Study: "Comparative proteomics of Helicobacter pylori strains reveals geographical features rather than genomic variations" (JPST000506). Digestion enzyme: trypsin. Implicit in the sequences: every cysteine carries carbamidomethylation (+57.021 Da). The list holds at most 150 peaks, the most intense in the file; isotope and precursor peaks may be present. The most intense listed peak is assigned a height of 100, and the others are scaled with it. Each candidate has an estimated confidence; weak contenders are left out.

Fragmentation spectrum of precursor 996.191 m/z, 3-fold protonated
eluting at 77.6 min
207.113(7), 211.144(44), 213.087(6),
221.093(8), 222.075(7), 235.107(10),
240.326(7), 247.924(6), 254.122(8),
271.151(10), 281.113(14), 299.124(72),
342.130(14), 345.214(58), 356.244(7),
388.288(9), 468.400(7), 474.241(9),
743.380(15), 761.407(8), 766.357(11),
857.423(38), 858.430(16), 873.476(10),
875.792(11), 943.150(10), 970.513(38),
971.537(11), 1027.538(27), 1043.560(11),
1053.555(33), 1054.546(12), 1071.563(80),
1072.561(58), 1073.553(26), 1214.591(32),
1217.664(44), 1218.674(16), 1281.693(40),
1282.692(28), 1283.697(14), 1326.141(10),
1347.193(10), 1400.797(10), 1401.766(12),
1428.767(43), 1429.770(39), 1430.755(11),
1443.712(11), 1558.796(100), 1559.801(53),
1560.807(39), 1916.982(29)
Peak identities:
345.214 y3 +PTK
766.357 y6 +EYE
1217.664 y10
1558.796 y13 +PDE
271.151 b2 +NR
743.380 b6
857.423 b7 +N
970.513 b8 +L
1071.563 b9 +T
1281.693 b11 +PL
1428.767 b12 +F
1443.712 y12-H2O
254.122 b2-NH3
1053.555 b9-H2O
1043.560 a9
211.144 int PL
213.087 int PD
342.130 int PDE
858.430 b7 M+1
1054.546 b9-H2O M+1
1072.561 b9 M+1
1073.553 b9 M+2
1218.674 y10 M+1
1282.692 b11 M+1
1283.697 b11 M+2
1429.770 b12 M+1
1430.755 b12 M+2
1559.801 y13 M+1
1560.807 y13 M+2
Hits:
1) NRPLFDNLTPLFPDEPIKLEYEPTK [0.90]
Mods: none
Theoretical neutral mass: 2985.5488 Da
Bonds covered: 10 of 24
Protein match: Transcription termination factor Rho (rho, A0A0L0PQS7)
Organism: Helicobacter pylori
Precursor neutral mass: 2985.551 Da